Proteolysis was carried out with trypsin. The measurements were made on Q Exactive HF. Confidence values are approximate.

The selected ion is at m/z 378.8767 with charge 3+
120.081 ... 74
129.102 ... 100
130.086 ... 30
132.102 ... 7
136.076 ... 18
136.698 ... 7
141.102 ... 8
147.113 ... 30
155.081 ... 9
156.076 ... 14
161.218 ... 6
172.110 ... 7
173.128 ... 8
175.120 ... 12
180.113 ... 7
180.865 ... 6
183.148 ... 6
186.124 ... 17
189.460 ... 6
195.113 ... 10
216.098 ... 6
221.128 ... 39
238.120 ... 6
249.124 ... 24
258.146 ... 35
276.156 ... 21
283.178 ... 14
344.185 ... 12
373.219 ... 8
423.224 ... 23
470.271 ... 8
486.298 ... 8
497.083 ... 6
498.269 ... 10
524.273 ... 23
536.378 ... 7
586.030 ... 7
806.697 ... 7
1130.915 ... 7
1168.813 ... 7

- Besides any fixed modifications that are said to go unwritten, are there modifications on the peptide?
  None to report.

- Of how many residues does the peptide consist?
  The peptide is 11 residues long.

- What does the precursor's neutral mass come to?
  1133.608 Da, the result of (m/z minus 1.00728) times 3.

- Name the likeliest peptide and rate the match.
  #1 PGKSGALTFEK (99%)

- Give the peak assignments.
  immonium F = 120.081, y1-H2O = 129.102, y1-NH3 = 130.086, y1 = 147.113, b2 = 155.081, internal-GK = 186.124, internal-SGA = 216.098, internal-TF-CO = 221.128, internal-TF = 249.124, y2-H2O = 258.146, y2 = 276.156, b3 = 283.178, y3 = 423.224, a6 = 470.271, b6 = 498.269, y4 = 524.273

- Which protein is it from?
  chitinase (IFM53868_10431, A0ABQ1BE64, Aspergillus udagawae), residues 278 to 288; the same sequence is also encoded elsewhere (other genes: 3).

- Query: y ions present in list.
  y1, y2, y3 and y4.